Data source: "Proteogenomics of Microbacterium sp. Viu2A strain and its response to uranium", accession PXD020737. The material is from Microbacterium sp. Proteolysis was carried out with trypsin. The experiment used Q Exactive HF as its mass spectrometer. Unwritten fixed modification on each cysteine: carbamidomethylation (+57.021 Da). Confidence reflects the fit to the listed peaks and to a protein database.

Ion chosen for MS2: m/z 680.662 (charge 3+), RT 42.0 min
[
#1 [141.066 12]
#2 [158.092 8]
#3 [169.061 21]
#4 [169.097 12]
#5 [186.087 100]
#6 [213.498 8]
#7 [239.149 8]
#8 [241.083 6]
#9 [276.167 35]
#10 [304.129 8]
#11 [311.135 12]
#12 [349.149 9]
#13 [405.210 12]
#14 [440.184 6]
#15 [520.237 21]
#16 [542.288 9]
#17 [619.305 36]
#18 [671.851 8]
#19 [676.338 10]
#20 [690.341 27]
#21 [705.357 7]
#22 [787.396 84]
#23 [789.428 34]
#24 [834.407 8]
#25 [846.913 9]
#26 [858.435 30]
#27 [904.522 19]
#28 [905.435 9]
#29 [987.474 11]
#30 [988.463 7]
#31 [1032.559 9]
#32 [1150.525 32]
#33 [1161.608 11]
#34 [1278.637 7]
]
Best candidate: ANYPTSQKYEAPAVDETR
Estimated probability: 0.99
Share of listed intensity explained: 65%; Neutral mass: 2038.964 Da; Order not fixed by the main ion series: A1-N2, P4-Q7, K8-Y9, T17-R18
Fragment ions:
y2 +TR 276.17
y3 +E 405.21
y4 +D 520.24
y5 +V 619.31
y6 +A 690.34
y7 +P 787.40
y8 +A 858.44
y9 +E 987.47
y11 +KY 1278.64
b2 +AN 186.09
b3 +Y 349.15
b2-NH3 169.06
a2 158.09
internal AP 169.10
internal PTSQKY 705.36